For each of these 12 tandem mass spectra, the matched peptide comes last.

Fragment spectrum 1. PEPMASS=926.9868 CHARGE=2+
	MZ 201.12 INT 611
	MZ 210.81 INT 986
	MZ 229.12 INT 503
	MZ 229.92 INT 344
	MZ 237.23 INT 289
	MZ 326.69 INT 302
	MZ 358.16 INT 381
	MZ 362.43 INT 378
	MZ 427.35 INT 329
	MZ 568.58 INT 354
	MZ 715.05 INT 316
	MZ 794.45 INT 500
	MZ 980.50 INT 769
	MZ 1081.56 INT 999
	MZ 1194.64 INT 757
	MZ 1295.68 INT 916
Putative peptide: DLESLTLTADVTQYKR
Match confidence: probable, 90%
Peak labels:
- 794.45: y6
- 980.50: y8
- 1081.56: y9
- 1194.64: y10
- 1295.68: y11
- 229.12: b2
- 358.16: b3
- 201.12: a2

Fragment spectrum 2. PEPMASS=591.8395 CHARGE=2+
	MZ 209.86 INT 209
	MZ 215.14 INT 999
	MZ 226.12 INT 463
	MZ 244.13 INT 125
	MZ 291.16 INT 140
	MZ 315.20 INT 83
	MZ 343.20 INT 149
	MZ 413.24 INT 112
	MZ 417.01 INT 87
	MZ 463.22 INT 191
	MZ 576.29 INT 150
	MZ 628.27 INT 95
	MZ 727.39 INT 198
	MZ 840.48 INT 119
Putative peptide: ATAVLGKEPTPV
Match confidence: probable, 90%
Peak labels:
- 215.14: y2
- 413.24: y4
- 727.39: y7
- 840.48: y8
- 244.13: b3
- 343.20: b4
- 226.12: b3-H2O
- 315.20: a4

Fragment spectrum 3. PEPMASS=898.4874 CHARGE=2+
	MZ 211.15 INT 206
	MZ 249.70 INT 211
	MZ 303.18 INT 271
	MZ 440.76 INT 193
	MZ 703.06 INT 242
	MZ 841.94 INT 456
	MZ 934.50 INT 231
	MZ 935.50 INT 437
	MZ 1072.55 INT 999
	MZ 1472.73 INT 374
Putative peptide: IPLGTEIHNIELYAGR
Match confidence: probable, 90%
Peak labels:
- 303.18: y3
- 935.50: y8
- 1072.55: y9
- 1472.73: y13
- 841.94: y15²⁺
- 211.15: b2

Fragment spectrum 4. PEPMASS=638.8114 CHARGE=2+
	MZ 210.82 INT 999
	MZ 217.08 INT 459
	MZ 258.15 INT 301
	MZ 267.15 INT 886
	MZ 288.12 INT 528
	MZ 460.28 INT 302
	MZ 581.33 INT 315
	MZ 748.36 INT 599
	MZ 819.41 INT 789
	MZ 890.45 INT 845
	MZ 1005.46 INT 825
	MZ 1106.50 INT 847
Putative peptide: AVTDAAC(cam)QAIEK
Match confidence: confident, 99%
Peak labels:
- 460.28: y4
- 748.36: y6
- 819.41: y7
- 890.45: y8
- 1005.46: y9
- 1106.50: y10
- 258.15: y2-H2O
- 217.08: internal TD
- 288.12: internal TDA

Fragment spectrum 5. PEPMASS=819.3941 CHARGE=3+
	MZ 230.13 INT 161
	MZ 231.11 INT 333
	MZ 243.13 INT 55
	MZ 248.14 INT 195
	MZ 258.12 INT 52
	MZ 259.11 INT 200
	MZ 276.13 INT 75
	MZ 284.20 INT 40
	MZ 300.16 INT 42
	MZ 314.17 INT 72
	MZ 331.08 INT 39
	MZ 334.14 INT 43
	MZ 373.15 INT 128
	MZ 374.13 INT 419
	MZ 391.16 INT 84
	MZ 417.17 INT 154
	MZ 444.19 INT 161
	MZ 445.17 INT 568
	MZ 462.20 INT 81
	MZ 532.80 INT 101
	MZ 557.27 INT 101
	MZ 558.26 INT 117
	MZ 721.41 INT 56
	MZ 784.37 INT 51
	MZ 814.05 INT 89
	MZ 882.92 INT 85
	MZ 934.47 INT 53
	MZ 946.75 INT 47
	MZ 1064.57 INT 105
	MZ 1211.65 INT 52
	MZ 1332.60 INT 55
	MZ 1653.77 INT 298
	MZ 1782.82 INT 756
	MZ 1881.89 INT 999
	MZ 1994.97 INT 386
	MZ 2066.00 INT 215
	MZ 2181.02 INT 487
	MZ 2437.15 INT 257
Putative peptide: QFDALVESNSGEDLTEYNLRR
Match confidence: probable, 90%
Peak labels:
- 721.41: y5
- 1064.57: y8
- 532.80: y8²⁺
- 1653.77: y14
- 1782.82: y15
- 1881.89: y16
- 1994.97: y17
- 2066.00: y18
- 2181.02: y19
- 276.13: b2
- 391.16: b3
- 462.20: b4
- 934.47: y7-NH3
- 882.92: y15-H2O²⁺
- 258.12: b2-H2O
- 259.11: b2-NH3
- 373.15: b3-H2O
- 374.13: b3-NH3
- 444.19: b4-H2O
- 445.17: b4-NH3
- 557.27: b5-H2O
- 558.26: b5-NH3
- 248.14: a2
- 284.20: internal ALV
- 300.16: internal DAL
- 334.14: internal FDA

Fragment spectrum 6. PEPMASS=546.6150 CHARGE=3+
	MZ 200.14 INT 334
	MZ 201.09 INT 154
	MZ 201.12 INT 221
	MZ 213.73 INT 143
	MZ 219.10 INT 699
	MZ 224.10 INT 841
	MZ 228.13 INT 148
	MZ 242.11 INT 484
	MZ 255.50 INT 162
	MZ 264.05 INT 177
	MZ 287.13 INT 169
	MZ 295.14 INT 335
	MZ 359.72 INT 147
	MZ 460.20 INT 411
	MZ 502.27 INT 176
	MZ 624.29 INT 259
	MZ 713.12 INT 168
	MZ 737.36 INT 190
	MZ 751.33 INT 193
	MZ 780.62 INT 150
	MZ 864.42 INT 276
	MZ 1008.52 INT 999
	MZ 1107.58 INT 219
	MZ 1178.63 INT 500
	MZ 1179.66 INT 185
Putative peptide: KPTC(cam)HITVAVAPGSAE
Match confidence: probable, 90%
Peak labels:
- 219.10: y2
- 460.20: y5
- 624.29: b5
- 737.36: b6
- 1008.52: b9
- 1107.58: b10
- 1178.63: b11
- 201.09: y2-H2O
- 201.12: internal TV
- 224.10: internal PGS-H2O
- 242.11: internal PGS

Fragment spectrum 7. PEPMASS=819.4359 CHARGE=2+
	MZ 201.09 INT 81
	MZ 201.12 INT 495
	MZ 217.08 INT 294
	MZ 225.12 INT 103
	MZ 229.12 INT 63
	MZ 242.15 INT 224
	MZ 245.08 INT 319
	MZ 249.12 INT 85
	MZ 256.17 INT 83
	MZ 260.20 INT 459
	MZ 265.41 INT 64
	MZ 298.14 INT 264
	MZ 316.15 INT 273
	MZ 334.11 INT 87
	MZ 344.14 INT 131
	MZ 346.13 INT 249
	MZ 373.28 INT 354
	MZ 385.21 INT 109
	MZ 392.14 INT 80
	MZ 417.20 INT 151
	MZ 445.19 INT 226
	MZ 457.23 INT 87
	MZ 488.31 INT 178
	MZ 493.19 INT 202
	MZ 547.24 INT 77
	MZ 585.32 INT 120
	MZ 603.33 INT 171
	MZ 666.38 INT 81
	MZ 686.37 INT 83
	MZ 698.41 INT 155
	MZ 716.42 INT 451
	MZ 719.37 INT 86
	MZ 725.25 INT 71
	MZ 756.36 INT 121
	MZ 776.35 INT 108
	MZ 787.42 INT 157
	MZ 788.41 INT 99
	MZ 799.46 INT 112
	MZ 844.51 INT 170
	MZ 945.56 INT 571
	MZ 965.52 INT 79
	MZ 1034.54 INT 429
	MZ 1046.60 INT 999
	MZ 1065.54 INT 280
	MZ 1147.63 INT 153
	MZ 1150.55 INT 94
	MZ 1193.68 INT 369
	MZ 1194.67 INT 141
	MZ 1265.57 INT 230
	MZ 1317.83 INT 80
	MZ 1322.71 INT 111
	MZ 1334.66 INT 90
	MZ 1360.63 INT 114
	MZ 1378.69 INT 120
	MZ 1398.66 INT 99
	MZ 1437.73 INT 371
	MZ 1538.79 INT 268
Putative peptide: VTDEFTTKIDDLLK
Match confidence: confident, 99%
Peak labels:
- 260.20: y2
- 373.28: y3
- 488.31: y4
- 603.33: y5
- 716.42: y6
- 844.51: y7
- 945.56: y8
- 1046.60: y9
- 1193.68: y10
- 1322.71: y11
- 1437.73: y12
- 719.37: y12²⁺
- 1538.79: y13
- 201.12: b2
- 316.15: b3
- 445.19: b4
- 1150.55: b10
- 1265.57: b11
- 1378.69: b12
- 585.32: y5-H2O
- 698.41: y6-H2O
- 298.14: b3-H2O
- 776.35: b7-H2O
- 417.20: a4
- 217.08: internal TD
- 229.12: internal ID
- 245.08: internal DE
- 249.12: internal FT
- 344.14: internal IDD
- 346.13: internal TDE
- 392.14: internal DEF
- 457.23: internal IDDL
- 493.19: internal TDEF

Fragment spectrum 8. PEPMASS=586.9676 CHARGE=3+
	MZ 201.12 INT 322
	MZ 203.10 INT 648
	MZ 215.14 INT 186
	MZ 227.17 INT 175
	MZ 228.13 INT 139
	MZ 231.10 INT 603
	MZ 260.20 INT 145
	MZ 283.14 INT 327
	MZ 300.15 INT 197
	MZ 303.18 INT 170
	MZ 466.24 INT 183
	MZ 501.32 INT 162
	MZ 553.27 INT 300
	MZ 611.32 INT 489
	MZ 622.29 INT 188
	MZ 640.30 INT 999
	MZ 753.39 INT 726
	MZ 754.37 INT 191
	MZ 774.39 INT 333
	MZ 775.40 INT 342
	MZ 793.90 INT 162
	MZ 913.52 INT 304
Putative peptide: EGLTVTEYIISSYGAR
Match confidence: probable, 90%
Peak labels:
- 303.18: y3
- 466.24: y4
- 553.27: y5
- 640.30: y6
- 753.39: y7
- 300.15: b3
- 622.29: y6-H2O

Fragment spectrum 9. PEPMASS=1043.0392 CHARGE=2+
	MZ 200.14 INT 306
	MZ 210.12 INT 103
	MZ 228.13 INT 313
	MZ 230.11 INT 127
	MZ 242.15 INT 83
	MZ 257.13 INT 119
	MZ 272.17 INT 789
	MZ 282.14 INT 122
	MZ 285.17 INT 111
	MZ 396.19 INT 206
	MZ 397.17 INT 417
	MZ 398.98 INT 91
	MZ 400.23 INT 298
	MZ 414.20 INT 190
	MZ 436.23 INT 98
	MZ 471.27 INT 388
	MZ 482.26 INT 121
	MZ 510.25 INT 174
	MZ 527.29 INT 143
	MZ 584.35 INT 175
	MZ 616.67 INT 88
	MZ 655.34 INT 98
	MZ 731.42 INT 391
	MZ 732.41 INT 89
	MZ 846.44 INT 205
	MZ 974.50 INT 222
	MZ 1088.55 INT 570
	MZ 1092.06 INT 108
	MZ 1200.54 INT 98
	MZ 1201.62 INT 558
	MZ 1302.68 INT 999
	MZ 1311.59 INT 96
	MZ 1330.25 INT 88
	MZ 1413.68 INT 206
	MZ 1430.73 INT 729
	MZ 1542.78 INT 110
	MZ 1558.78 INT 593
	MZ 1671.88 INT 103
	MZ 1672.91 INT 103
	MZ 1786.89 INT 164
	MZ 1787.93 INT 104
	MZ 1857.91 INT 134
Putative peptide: QVADLQQTLNQDFLAQPR
Match confidence: confident, 99%
Peak labels:
- 272.17: y2
- 400.23: y3
- 471.27: y4
- 584.35: y5
- 731.42: y6
- 846.44: y7
- 974.50: y8
- 1088.55: y9
- 1201.62: y10
- 1302.68: y11
- 1430.73: y12
- 1558.78: y13
- 1671.88: y14
- 1786.89: y15
- 1857.91: y16
- 228.13: b2
- 414.20: b4
- 527.29: b5
- 655.34: b6
- 210.12: b2-H2O
- 282.14: b3-NH3
- 396.19: b4-H2O
- 397.17: b4-NH3
- 510.25: b5-NH3
- 200.14: a2
- 230.11: internal QT
- 242.15: internal LQ
- 257.13: internal QQ

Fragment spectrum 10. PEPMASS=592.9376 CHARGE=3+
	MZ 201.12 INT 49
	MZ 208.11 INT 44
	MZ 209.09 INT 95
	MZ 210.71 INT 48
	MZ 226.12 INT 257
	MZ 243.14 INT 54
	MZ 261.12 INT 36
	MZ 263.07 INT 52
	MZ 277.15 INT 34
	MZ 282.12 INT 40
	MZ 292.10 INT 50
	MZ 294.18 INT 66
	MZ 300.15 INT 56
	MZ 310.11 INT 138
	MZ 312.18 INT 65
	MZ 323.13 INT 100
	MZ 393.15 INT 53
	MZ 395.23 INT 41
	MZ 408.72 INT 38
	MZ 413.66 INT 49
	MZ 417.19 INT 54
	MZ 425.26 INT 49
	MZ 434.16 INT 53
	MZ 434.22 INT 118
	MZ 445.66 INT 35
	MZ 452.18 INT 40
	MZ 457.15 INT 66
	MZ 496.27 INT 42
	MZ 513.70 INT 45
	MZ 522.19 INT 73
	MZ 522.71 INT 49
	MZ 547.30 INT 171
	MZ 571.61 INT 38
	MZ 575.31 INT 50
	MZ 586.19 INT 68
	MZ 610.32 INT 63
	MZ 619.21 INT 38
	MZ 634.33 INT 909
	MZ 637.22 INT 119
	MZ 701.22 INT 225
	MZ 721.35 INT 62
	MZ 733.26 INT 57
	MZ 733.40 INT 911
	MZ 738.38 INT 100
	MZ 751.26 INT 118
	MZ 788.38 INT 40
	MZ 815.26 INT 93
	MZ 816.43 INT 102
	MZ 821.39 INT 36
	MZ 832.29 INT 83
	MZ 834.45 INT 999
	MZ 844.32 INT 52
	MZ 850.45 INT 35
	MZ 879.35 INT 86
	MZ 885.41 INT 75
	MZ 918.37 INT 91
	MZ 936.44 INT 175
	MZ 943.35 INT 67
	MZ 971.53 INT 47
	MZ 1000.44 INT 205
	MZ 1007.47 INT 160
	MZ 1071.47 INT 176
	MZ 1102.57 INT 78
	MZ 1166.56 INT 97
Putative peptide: HGDM(ox)EDNKTVSLC(cam)VR
Match confidence: confident, 99%
Peak labels:
- 547.30: y4
- 634.33: y5
- 733.40: y6
- 834.45: y7
- 310.11: b3
- 457.15: b4
- 586.19: b5
- 701.22: b6
- 815.26: b7
- 943.35: b8
- 522.71: b9²⁺
- 417.19: y3-NH3
- 816.43: y7-H2O
- 408.72: y7-H2O²⁺
- 292.10: b3-H2O
- 393.15: b4-CH4SO
- 522.19: b5-CH4SO
- 637.22: b6-CH4SO
- 751.26: b7-CH4SO
- 513.70: b9-H2O²⁺
- 282.12: a3
- 571.61: precursor-CH4SO³⁺
- 201.12: internal TV
- 243.14: internal NK
- 263.07: internal DM(ox)

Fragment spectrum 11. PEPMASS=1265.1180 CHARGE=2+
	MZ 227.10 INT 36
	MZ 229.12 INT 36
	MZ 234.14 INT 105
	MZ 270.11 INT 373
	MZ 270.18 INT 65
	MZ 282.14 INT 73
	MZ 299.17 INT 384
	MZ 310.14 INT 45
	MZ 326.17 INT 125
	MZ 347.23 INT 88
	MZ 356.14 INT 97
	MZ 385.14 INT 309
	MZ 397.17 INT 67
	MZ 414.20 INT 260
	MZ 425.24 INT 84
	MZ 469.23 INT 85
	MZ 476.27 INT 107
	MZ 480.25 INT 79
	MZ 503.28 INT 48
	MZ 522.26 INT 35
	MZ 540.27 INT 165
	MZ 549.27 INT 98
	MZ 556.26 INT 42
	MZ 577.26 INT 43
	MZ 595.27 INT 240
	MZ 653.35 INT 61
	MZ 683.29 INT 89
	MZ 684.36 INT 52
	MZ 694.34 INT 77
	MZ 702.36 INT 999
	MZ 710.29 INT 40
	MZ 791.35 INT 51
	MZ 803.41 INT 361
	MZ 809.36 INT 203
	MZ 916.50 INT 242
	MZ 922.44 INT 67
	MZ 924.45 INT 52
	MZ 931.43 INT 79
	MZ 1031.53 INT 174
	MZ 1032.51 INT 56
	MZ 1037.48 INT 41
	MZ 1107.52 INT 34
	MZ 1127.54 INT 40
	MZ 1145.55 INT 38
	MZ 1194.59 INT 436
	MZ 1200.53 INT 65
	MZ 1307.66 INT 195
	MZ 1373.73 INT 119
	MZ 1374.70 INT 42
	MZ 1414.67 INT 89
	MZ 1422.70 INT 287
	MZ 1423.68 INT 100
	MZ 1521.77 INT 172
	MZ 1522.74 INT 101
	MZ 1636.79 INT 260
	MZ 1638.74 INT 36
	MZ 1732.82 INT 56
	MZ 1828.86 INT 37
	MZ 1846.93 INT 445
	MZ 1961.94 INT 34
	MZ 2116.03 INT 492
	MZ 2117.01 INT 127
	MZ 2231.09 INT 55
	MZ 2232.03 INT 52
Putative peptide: NAIDPGDPLDVDIYDLTPEELSK
Match confidence: confident, 99%
Peak labels:
- 234.14: y2
- 347.23: y3
- 476.27: y4
- 702.36: y6
- 803.41: y7
- 916.50: y8
- 1031.53: y9
- 1194.59: y10
- 1307.66: y11
- 1422.70: y12
- 1521.77: y13
- 1636.79: y14
- 1846.93: y16
- 1961.94: y17
- 2116.03: y19
- 299.17: b3
- 414.20: b4
- 683.29: b7
- 1107.52: b11
- 684.36: y6-H2O
- 282.14: b3-NH3
- 397.17: b4-NH3
- 227.10: internal PE
- 229.12: internal ID
- 270.11: internal DPG
- 326.17: internal IDP
- 356.14: internal PEE
- 385.14: internal DPGD
- 425.24: internal PLDV
- 469.23: internal PEEL
- 480.25: internal PGDPL
- 540.27: internal PLDVD
- 556.26: internal PEELS
- 595.27: internal PGDPLD
- 653.35: internal PLDVDI

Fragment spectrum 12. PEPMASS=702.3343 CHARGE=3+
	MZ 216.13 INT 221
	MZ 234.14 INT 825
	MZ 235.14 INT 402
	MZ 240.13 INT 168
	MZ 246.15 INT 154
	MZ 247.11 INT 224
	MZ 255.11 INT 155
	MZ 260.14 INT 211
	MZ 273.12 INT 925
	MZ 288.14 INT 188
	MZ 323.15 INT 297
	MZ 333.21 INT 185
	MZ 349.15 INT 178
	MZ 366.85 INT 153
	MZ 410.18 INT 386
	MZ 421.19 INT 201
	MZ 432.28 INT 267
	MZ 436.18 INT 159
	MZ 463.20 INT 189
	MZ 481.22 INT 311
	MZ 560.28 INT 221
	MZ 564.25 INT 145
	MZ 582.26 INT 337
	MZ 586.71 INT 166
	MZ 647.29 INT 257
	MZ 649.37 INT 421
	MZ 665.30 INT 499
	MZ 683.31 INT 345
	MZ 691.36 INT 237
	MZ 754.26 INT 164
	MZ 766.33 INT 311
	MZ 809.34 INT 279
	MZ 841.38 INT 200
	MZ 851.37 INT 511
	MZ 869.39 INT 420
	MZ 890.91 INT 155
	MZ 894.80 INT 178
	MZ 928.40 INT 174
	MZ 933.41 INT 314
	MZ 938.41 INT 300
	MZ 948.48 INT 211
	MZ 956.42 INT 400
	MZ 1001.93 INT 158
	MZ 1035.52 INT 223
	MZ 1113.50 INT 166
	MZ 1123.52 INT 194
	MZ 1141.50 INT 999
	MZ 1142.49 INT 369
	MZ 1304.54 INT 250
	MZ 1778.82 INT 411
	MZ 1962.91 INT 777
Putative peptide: AAPSSNGFGGHSSGSLSGDVVSK
Match confidence: probable, 90%
Peak labels:
- 234.14: y2
- 333.21: y3
- 432.28: y4
- 691.36: y7
- 1035.52: y11
- 1778.82: y19
- 1962.91: y21
- 240.13: b3
- 216.13: y2-H2O

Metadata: Species in the dataset: Synechococcus sp. and Picosynechococcus sp. PCC 7002. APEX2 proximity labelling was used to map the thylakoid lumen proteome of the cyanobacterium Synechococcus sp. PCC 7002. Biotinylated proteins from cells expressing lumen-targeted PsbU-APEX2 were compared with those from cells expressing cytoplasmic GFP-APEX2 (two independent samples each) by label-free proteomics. In vivo biotin-phenol/H2O2 labelling, bead-beating lysis in RIPA buffer, streptavidin bead enrichment, on-bead trypsin digestion, STAGE-tip desalting; nanoLC on BEH C18 with a 160 min gradient, Q Exactive HF-X top-12 DDA; MaxQuant LFQ. The protease here was trypsin. Which instrument? Q Exactive HF-X. Fragment peaks have been charge-reduced to 1+ wherever their charge could be determined.